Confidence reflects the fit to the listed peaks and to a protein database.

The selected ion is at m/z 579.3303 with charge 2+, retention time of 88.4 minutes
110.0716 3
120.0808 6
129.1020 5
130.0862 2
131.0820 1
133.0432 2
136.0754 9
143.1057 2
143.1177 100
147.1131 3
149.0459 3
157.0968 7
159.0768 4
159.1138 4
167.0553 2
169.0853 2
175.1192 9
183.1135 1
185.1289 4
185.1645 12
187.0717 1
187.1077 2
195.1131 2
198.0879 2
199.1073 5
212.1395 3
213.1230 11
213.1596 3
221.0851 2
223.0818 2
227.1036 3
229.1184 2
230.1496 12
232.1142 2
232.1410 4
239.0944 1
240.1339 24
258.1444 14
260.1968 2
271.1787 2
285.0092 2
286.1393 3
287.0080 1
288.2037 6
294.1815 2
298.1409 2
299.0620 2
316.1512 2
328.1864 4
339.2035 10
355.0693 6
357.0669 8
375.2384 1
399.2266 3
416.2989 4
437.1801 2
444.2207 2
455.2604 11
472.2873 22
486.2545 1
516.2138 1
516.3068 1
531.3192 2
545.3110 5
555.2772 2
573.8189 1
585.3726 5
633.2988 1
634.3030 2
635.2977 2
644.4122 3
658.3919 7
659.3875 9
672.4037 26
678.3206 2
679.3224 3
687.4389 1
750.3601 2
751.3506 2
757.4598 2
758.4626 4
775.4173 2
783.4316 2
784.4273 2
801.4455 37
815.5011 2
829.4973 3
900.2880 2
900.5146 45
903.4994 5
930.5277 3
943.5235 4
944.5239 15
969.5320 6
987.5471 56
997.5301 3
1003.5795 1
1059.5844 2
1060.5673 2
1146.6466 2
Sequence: [Carbamidomethyl]-ISVESIPSLR
Reliability: moderate, 80%
Alternatives: none close
Precursor neutral mass: 1156.646 Da
Fragment assignments: a1 at 143.1177; SV-CO internal at 159.1138; y1 at 175.1192; SV internal at 187.1077; VE internal at 229.1184; a2 at 230.1496; b2-H2O at 240.1339; b2 at 258.1444; y2-NH3 at 271.1787; y2 at 288.2037; SVE-H2O internal at 298.1409; SVE internal at 316.1512; b3-H2O at 339.2035; y3 at 375.2384; y4-NH3 at 455.2604; y4 at 472.2873; b4 at 486.2545; b5-H2O at 555.2772; y5 at 585.3726; y6 at 672.4037; b7 at 783.4316; y7-NH3 at 784.4273; y7 at 801.4455; y8 at 900.5146; y9-H2O at 969.5320; y9 at 987.5471

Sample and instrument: Proteins were proteolysed with trypsin. Fragmentation was carried out by HCD.